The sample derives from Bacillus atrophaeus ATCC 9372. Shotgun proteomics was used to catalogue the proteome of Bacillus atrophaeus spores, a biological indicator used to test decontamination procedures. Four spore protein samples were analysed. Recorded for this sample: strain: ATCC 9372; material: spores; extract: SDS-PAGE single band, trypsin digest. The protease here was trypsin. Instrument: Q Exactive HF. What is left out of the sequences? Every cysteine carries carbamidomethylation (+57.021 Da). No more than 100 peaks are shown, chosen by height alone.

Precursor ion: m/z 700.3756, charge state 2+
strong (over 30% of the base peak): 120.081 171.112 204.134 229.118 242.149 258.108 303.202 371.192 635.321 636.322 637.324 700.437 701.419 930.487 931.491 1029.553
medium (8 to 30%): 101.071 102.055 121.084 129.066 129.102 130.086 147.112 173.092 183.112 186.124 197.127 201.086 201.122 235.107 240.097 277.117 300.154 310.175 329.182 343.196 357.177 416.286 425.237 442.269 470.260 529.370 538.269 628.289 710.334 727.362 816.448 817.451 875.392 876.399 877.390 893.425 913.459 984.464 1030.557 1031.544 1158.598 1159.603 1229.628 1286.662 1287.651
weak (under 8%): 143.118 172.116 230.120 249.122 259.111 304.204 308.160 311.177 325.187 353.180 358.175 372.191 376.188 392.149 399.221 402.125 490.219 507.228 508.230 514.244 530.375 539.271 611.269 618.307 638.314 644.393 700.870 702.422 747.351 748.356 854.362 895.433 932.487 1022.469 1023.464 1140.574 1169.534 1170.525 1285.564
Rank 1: IGAEVNDGDLLVGK [confident, 99%]
Theoretical neutral mass: 1398.7355 Da; Precursor mass error: +0.8 ppm; Bond coverage: 12 of 13; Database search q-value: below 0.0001; Protein match: DNA-directed RNA polymerase subunit beta (rpoB, A0ABM5M3Q1); Protein positions: 832-845; Organism: Bacillus atrophaeus
Explained peaks: y9 930.487 | y2 204.134 | b2 171.112 | y10 1029.553 | y13-NH3²⁺ 635.321 | internal GAE 258.108 | y3 303.202 | y9 iso1 931.491 | b3 242.149 | b4 371.192 | internal EV 229.118 | y4 416.286 | y8 816.448 | y10 iso1 1030.557 | internal AE 201.086 | y13 1286.662 | internal GAEV 357.177 | internal GA 129.066 | y1-H2O 129.102 | y1 147.112 | a4 343.196 | y5 529.370 | internal EV-CO 201.122 | y11 1158.598 | y8 iso1 817.451 | y11 iso1 1159.603 | y2-H2O 186.124 | y9-NH3 913.459 | internal GA-CO 101.071 | internal AEV 300.154 | y1-NH3 130.086 | b5 470.260 | internal AE-CO 173.092 | internal GAE-H2O 240.097 | y12 1229.628 | E immonium 102.055 | b10 984.464 | internal GAE iso1 259.111 | internal GDLL 399.221 | y9 iso2 932.487 | internal NDGD 402.125 | b4-H2O 353.180 | y3 iso1 304.204 | y5 iso1 530.375 | y6 644.393 | a2 143.118 | internal EV iso1 230.120 | b2 iso1 172.116 | b4 iso1 372.191